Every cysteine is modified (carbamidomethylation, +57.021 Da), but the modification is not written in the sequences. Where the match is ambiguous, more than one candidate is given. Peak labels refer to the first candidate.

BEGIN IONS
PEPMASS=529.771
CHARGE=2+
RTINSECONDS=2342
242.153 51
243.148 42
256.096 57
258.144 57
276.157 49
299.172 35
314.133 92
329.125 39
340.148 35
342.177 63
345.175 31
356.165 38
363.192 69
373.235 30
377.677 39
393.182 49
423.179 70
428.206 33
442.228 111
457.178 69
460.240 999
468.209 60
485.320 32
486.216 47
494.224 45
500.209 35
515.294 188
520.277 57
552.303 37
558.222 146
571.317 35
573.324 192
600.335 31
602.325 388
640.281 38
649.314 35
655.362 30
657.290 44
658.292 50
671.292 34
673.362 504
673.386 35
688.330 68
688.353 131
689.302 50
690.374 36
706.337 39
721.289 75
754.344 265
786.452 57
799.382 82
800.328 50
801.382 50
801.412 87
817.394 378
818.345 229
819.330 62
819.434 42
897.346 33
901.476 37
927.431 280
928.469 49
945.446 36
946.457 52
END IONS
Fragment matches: y2 = 276.157 | y3 = 363.192 | y4 = 460.240 | y5 = 573.324 | y6 = 688.353 | y7 = 817.394 | y8 = 945.446 | b2 = 242.153 | b4 = 486.216 | y2-H2O = 258.144 | y3-H2O = 345.175 | y4-H2O = 442.228 | y7-H2O = 799.382 | y8-H2O = 927.431 | b4-H2O = 468.209 | internal PSE = 314.133
Candidate sequences: {"IQEDIPSEK": 0.99}
Mods: none | Molecular formula: C45H75N11O18 | Share of listed intensity explained: 42% | Cleavages seen: 7 of 8 | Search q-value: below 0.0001 | Species: Schizosaccharomyces pombe | Order taken from the database: E8-K9

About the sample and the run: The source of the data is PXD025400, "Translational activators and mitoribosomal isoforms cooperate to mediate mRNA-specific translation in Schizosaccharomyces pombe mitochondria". The sample was obtained from Schizosaccharomyces pombe 927. The study identifies translational activators (Cbp7, Cbp8) and partners controlling Cytb and Cox1 synthesis in fission yeast mitochondria. cMyc-tagged Cbp7, Mrh5 and Ppr4 were immunoprecipitated from mitochondrial extracts, with an untagged wild type as control, and co-purifying proteins were identified by LC-MS/MS. Recorded for this sample: material: mitochondria; extract: anti-cMyc immunoprecipitate. The peptides come from proteins digested with trypsin. The instrument was timsTOF Pro.